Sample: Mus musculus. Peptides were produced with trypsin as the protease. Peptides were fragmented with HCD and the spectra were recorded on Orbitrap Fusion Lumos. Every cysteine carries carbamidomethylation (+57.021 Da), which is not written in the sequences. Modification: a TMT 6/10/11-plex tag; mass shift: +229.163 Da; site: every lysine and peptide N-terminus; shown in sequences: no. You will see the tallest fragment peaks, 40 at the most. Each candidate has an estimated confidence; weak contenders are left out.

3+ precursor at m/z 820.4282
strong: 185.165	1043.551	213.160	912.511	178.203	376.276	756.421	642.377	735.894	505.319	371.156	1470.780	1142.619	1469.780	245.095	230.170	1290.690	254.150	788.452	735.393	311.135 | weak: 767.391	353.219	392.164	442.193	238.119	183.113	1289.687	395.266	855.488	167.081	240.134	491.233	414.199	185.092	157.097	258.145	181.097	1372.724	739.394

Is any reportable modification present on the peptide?
No, there is none to report.

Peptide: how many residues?
It contains 19 residues.

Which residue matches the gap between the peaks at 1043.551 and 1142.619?
Spacing 99.068 -> valine (V), residue mass 99.068.

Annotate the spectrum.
{"376.276": "y1 +K", "505.319": "y2 +E", "642.377": "y3 +H", "756.421": "y4 +N", "855.488": "y5 +V", "912.511": "y6 +G", "1043.551": "y7 +M", "1142.619": "y8 +V", "1289.687": "y9 +F", "739.394": "y4-17", "371.156": "internal PSAD", "442.193": "internal PSADA", "230.170": "cleaved tag"}

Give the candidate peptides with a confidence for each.
ISAPSADAPMFVMGVNHEK
Chance of being right: 90%
Could also be: -

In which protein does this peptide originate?
Glyceraldehyde-3-phosphate dehydrogenase (Gapdh, P16858), residues 119 to 137 (not unique: other genes encoding it, 3).

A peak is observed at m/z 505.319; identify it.
That peak, m/z 505.319, is y2: the last 2 residues (EK), charge 1+.

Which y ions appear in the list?
y1, y2, y3, y4, y5, y6, y7, y8 and y9.